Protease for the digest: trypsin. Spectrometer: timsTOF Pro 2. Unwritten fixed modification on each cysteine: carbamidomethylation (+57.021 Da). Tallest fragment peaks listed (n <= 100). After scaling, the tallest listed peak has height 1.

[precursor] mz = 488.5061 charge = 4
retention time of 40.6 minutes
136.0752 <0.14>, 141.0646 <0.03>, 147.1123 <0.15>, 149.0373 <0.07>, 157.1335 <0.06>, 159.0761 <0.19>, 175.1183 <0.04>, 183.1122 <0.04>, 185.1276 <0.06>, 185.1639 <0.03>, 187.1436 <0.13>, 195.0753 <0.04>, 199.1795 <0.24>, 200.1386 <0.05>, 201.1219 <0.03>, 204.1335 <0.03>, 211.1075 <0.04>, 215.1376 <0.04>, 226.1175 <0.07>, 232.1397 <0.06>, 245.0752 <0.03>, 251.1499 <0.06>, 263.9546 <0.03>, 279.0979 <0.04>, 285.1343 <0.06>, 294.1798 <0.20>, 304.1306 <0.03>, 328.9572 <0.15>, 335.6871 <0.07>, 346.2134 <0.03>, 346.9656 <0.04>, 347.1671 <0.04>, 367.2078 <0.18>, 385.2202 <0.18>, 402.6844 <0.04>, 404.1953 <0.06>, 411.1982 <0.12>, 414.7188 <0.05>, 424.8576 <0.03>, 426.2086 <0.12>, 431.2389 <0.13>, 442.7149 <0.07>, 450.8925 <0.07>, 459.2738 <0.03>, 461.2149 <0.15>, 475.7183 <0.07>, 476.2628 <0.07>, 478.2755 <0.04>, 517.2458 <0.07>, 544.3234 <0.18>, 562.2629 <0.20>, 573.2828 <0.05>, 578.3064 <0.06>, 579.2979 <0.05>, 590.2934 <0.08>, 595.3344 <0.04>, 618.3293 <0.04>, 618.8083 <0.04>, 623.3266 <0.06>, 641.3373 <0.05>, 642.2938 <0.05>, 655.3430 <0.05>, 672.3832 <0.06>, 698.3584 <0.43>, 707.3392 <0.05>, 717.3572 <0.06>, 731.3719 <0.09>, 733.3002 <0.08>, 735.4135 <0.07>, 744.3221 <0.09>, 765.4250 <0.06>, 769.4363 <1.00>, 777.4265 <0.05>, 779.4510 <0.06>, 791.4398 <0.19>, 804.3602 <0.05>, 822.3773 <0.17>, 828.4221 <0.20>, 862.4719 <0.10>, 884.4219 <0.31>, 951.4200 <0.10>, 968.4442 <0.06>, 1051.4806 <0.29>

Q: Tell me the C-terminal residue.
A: Lysine (K).

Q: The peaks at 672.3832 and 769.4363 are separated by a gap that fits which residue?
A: Gap of 97.0531 observed, consistent with residue mass 97.0528 for proline (P).

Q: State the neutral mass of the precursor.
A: 1949.995 Da, from (m/z − 1.00728) × 4.

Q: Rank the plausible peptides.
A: QVRPNEDETLPQIHFK
Est. probability: 99%
Also possible: none

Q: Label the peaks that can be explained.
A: y6 = 769.4363, b9-H2O = 1051.4806, y2 = 294.1798, y6 2+ = 385.2202, b3-NH3 = 367.2078, y4 = 544.3234, b7-NH3 = 822.3773, y1 = 147.1123, y3 = 431.2389, b7-H2O 2+ = 411.1982, b8-NH3 = 951.4200, PQIH internal = 476.2628, b8-H2O 2+ = 475.7183, y5 = 672.3832, b5-NH3 = 578.3064, PQIHF internal = 623.3266, b4-H2O 2+ = 232.1397, b8 = 968.4442, b6-NH3 = 707.3392, a2 = 200.1386, b5 = 595.3344, b2-NH3 = 211.1075

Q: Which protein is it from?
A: Uncharacterized protein (GSPATT00028121001, A0BEW9), residues 206 to 221.

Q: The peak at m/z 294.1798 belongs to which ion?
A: The signal at m/z 294.1798 corresponds to y2, namely the last 2 residues (FK), charge 1+.